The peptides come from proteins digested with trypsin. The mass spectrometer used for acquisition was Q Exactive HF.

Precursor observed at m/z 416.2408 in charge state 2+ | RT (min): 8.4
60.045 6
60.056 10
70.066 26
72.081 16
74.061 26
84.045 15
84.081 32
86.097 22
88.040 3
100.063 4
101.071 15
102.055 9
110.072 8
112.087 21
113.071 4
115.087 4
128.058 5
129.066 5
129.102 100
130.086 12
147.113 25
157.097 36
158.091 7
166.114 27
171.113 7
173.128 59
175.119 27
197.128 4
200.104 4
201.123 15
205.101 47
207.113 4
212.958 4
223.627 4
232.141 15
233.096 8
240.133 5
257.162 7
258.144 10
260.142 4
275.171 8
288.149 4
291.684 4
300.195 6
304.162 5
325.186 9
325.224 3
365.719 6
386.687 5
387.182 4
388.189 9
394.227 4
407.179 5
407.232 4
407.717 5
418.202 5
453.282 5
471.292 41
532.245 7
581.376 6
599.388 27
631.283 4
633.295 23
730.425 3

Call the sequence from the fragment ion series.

The precursor at m/z 416.2408, charge 2+, has a neutral mass of 830.467 Da.

y ladder, starting at 19.018 for water plus a proton, read from the C-terminus:
y1 147.113: +128.095 = K
y2 275.171: +128.058 = Q
y4 471.292: +196.121 = maybe P + V; order not shown
y5 599.388: +128.096 = K
y6 730.425: +131.037 = M
The gap from the last y ion to the whole peptide (MH+) is 101.05, which corresponds to T

These singly charged ions give only part of the sequence: TMK(196.121 Da)QK.

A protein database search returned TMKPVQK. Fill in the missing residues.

PV accounts for the 196.121 gap (calc. 196.121).
Peptide mass: 830.468 Da (calculated).

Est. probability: 0.98
Ion assignments: y1-H2O at 129.102, a2 at 205.101, y4 at 471.292, immonium K-NH3 at 84.081, y5 at 599.388, immonium P at 70.066, a1 at 74.061, y1 at 147.113, immonium V at 72.081, immonium Q at 101.071, immonium Q-NH3 at 84.045, y1-NH3 at 130.086, y2-NH3 at 258.144, internal PVQ at 325.186, y2 at 275.171, b2 at 233.096, y2-H2O at 257.162, y5 2+ at 300.195, y6 2+ at 365.719, y4-H2O at 453.282, prec-H2O 2+ at 407.232, y5-NH3 2+ at 291.684, y6 at 730.425, internal KPV at 325.224